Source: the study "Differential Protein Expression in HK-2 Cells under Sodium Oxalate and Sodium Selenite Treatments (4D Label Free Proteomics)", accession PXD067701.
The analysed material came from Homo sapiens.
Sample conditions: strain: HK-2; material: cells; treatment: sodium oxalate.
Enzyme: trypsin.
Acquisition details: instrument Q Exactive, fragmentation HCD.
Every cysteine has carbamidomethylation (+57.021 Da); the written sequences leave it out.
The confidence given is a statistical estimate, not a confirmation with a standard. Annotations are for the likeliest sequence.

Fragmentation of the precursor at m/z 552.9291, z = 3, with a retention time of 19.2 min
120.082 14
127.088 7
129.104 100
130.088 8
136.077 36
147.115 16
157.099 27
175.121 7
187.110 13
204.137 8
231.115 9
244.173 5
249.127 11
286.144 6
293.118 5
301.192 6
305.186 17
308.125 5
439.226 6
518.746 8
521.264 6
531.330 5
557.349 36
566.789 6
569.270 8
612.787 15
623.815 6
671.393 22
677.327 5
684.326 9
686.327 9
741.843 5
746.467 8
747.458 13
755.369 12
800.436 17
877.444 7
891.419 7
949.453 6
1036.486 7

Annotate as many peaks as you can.
imm F = 120.082; a2 = 129.104; y1-NH3 = 130.088; imm Y = 136.077; y1 = 147.115; b2 = 157.099; y2-NH3 = 187.110; y2 = 204.137; b3 = 286.144; y3 = 305.186; y10++ = 518.746; y5 = 521.264; y11++ = 569.270; y12++ = 612.787; y6 = 684.326; y13++ = 686.327; y14-H2O++ = 741.843; y7 = 755.369; y9 = 949.453; y10 = 1036.486

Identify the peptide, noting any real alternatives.
#1 GVEFSTSGHAYTDTGK (near certain, 99%)